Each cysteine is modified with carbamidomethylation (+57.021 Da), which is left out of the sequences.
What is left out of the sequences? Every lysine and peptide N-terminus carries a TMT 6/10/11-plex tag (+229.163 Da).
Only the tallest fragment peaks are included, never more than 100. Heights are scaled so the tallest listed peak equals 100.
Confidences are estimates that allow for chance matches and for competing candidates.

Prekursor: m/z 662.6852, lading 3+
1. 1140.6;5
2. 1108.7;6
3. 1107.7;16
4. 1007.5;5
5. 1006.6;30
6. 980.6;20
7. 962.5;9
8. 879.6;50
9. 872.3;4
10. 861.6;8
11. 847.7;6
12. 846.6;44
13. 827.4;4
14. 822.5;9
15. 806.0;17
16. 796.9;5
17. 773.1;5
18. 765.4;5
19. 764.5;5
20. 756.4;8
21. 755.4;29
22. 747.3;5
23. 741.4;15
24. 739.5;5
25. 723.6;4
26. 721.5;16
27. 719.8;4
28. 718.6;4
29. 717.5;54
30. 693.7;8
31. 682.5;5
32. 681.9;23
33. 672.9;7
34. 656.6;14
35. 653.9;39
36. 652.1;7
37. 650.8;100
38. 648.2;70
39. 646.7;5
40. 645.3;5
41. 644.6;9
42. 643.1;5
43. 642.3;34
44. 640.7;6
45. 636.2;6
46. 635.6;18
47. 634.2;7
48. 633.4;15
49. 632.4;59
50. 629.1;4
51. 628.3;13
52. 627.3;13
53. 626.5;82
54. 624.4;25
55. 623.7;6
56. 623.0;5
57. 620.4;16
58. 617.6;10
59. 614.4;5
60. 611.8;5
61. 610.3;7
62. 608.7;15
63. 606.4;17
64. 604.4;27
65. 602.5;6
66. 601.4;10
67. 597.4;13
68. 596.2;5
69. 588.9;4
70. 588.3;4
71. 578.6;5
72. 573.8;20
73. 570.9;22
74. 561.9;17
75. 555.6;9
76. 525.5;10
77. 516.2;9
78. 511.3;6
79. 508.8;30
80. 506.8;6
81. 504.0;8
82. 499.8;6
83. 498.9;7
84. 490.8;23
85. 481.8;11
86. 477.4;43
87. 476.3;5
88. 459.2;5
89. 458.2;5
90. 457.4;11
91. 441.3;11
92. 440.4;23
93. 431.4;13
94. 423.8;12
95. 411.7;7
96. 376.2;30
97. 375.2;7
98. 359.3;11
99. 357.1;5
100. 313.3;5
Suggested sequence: NIFIECTGTD[Dehydrated]FTK 75%; NIFIECTGT[Dehydrated]DFTK 15%
Same sequence; the site is what is uncertain.
Organism: Homo sapiens
Annotated peaks (first sequence):
m/z 359.3: y1-NH3 or b4^2
m/z 376.2: y1
m/z 440.4: y6^2 or b2-NH3
m/z 457.4: b2
m/z 477.4: y2
m/z 490.8: y7^2
m/z 504.0: b6^2
m/z 570.9: y8^2
m/z 604.4: b3
m/z 606.4: y3-H2O
m/z 624.4: y3
m/z 626.5: y9-H2O^2
m/z 635.6: y9^2
m/z 681.9: b10^2
m/z 717.5: b4
m/z 718.6: b4 M+1
m/z 721.5: y4
m/z 755.4: b11^2
m/z 806.0: b12^2
m/z 822.5: y5
m/z 846.6: b5
m/z 847.7: b5 M+1
m/z 879.6: y6
m/z 980.6: y7
m/z 1006.6: b6
m/z 1007.5: b6 M+1
m/z 1107.7: b7
m/z 1108.7: b7 M+1
m/z 1140.6: y8

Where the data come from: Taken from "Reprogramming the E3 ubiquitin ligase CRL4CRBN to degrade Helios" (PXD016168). The sample comes from Homo sapiens. Sample conditions: run type: fraction series; strain: Jurkat; material: cells; health: T-cell acute lymphoblastic leukemia cell line; time: 4 hours; tmt channels: vehicle (DMSO) x3, ALV1 1 µM, ALV2 1 µM; fraction: 17. The digestion used trypsin. MS2 spectra: CID, acquired on Orbitrap Fusion Lumos. Fragments were measured at unit resolution, so match them within 0.5 m/z.